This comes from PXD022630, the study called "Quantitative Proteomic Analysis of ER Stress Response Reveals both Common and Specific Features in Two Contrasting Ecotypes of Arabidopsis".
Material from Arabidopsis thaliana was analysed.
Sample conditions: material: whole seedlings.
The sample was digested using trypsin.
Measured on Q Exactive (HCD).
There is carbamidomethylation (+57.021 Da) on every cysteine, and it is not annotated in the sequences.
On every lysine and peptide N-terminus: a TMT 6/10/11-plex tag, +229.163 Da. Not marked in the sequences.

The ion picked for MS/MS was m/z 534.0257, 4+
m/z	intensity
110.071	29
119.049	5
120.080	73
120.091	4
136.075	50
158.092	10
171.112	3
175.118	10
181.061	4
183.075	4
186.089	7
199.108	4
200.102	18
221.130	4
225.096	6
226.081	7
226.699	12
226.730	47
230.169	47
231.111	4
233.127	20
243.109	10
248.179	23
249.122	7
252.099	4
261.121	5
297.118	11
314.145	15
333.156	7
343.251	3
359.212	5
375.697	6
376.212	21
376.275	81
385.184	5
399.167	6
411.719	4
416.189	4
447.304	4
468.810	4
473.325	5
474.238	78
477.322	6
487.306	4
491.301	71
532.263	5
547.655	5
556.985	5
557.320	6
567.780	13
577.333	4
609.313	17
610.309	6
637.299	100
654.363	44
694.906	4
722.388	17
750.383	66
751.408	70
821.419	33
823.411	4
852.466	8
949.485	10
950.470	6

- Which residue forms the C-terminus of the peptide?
  Lysine, written K.

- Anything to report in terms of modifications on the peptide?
  Negative.

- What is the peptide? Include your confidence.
  EDYLAQNAFTPYDK
Assignment confidence: 0.99

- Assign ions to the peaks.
  120.080: immonium F
136.075: immonium Y
158.092: internal-NA-CO
171.112: internal-TP-CO
186.089: internal-NA
199.108: internal-TP
200.102: internal-AQ
221.130: internal-FT-CO
230.169: cleaved tag
231.111: internal-FT-H2O
233.127: internal-PY-CO
243.109: internal-QN
249.122: internal-FT
261.121: internal-PY
314.145: internal-AQN
333.156: internal-NAF
359.212: b1
376.212: y4^2
376.275: y1
385.184: internal-AQNA
474.238: b2
491.301: y2
609.313: a3
610.309: a3 13C
637.299: b3
654.363: y3
722.388: a4
750.383: b4
751.408: y4
821.419: b5
852.466: y5
949.485: b6